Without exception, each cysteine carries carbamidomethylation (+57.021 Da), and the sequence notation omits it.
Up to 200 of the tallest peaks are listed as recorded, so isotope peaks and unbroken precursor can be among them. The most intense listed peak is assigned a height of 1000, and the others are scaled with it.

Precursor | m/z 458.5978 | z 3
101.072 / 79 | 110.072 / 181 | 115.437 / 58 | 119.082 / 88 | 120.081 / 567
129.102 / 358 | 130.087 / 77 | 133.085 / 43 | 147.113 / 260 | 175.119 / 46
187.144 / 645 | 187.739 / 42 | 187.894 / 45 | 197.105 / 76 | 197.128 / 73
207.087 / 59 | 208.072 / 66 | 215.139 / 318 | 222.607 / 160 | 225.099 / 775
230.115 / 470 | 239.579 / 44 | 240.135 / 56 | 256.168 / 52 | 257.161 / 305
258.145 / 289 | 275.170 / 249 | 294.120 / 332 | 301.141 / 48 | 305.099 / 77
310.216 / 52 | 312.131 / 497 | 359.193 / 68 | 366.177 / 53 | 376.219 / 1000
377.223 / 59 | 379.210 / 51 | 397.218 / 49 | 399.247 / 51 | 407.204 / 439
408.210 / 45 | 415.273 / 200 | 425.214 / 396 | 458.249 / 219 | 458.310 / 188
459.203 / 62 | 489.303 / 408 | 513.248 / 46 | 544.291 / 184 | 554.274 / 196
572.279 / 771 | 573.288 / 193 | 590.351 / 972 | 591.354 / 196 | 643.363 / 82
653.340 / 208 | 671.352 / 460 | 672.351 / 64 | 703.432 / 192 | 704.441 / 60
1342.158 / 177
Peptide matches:
1. SHSIFVITITQK [confident]
Mods: none
Formula: C63H104N16O18
Matched intensity: 84%
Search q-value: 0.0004
Protein match: Kinesin-like protein (SMACR_04781, A0A8S9A8R2)
Protein positions: 205-216
Precursor neutral mass: 1372.772 Da
Residues whose order the peaks leave open: S1-H2
Peak assignments:
y3+: 376.219
y5+: 590.351
b2+: 225.099
b5+: 572.279
int(IT-CO): 187.144
imm F: 120.081
b3+: 312.131
int(TQ): 230.115
b6+: 671.352
b4-H2O+: 407.204
y4+: 489.303
b4+: 425.214
y1-H2O+: 129.102
b3-H2O+: 294.120
int(IT): 215.139
y2-H2O+: 257.161
y2-NH3+: 258.145
y1+: 147.113
y2+: 275.170
b6-H2O+: 653.340
b5-H2O+: 554.274
y5+ 13C: 591.354
y6+: 703.432
a5+: 544.291
imm H: 110.072
imm Q: 101.072
y1-NH3+: 130.087
a2+: 197.105
int(IT-H2O): 197.128
y3-NH3+: 359.193
b6+ 13C: 672.351
y6+ 13C: 704.441
b2-H2O+: 207.087
y3+ 13C: 377.223
a4+: 397.218
b4-H2O+ 13C: 408.210

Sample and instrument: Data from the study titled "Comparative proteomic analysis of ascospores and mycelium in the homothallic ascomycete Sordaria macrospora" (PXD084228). The sample analysed here came from Sordaria macrospora. Recorded for this sample: genotype: wild type; medium: SWG medium. Digest: trypsin. The instrument in this experiment was Q Exactive HF; ions were fragmented by HCD.